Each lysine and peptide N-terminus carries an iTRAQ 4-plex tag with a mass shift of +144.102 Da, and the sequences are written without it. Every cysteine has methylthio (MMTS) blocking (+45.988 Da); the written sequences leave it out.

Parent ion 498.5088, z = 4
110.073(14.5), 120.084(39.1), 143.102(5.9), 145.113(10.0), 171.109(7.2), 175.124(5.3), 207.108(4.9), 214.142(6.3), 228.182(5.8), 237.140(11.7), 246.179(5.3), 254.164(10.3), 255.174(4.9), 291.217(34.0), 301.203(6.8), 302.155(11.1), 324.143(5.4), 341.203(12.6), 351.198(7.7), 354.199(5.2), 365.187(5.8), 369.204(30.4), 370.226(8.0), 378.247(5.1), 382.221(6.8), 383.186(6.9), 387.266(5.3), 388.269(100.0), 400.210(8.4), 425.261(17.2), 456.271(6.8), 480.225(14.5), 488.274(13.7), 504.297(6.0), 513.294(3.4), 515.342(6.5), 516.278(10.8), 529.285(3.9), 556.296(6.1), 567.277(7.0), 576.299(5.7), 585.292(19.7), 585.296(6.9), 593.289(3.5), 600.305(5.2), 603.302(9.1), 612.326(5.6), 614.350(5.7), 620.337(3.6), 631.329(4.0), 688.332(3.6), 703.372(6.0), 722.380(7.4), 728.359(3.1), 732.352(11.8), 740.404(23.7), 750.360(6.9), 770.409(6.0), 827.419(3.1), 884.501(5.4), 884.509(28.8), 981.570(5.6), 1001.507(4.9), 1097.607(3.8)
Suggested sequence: SHFSFIEDPRQDPK
Match confidence: secure
Modified residues: only the fixed ones; Formula: C84[13C]6H135N23[15N]2O26; Monoisotopic mass: 1990.0152 Da; Share of listed intensity explained: 47%; Bonds covered: 6 of 13; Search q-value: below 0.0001; Measured neutral mass: 1990.006 Da
Interpreted peaks: y1 at 291.217 | y2 at 388.269 | y6 at 884.509 | b2 at 369.204 | b3 at 516.278 | b4 at 603.302 | b4^2+ at 302.155 | y9-18^2+ at 612.326 | b4-18 at 585.292 | b5-18 at 732.352 | a2 at 341.203 | a3 at 488.274 | PR internal at 254.164 | PRQ internal at 382.221 | imm(H) at 110.073

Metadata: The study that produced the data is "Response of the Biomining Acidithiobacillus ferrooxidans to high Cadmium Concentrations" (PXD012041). Organism(s): Acidithiobacillus ferrooxidans ATCC 53993. The sample: strain: ATCC 53993; material: cells; itraq mix: control (114), adapted to 100 mM CdSO4 (115), 60 min shock in 75 mM CdSO4 (116). Digestion protease: trypsin. The instrument used was TripleTOF 5600.